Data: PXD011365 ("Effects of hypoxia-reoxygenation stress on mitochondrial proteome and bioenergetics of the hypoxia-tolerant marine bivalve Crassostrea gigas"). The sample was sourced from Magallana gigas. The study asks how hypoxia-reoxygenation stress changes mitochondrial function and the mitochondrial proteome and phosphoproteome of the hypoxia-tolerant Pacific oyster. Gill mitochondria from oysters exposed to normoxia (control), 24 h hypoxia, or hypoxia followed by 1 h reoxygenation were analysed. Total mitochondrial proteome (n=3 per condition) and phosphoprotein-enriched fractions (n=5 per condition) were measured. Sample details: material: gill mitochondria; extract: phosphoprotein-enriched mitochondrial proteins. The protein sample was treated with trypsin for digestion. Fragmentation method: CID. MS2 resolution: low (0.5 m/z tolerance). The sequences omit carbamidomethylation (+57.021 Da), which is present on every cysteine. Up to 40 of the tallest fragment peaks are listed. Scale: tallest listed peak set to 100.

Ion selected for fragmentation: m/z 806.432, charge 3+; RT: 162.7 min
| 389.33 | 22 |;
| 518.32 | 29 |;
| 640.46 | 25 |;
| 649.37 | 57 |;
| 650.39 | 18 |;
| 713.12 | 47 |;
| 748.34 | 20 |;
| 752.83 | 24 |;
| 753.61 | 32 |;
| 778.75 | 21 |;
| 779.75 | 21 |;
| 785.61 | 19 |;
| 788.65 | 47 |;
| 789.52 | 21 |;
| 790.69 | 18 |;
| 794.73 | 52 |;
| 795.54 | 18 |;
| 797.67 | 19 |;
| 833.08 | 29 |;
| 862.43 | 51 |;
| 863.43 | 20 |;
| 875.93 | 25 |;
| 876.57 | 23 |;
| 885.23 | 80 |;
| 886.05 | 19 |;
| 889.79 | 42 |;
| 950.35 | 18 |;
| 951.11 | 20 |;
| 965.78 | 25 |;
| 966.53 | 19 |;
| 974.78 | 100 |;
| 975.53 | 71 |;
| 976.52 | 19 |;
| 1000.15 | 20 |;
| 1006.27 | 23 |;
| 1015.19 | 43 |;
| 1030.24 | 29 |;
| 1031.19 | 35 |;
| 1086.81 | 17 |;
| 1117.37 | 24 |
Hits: {"AITALGILNTMETILNVMENQK": "99%"}
Modifications: none
Elemental formula: C104H181N27O34S2
Bonds covered: 11 of 21
Neutral mass: 2416.274 Da
Ion assignments:
389.33	y3
518.32	y4
640.46	b7
649.37	y5
650.39	y5 13C
713.12	b14-H2O^2
748.34	y6
753.61	b8
778.75	b15^2
833.08	y14^2
862.43	y7
863.43	y7 13C
885.23	b17^2
889.79	y15^2
974.78	y17^2
975.53	y8
976.52	y8 13C
1006.27	b19-H2O^2
1015.19	b19^2
1031.19	y18^2
1117.37	y20^2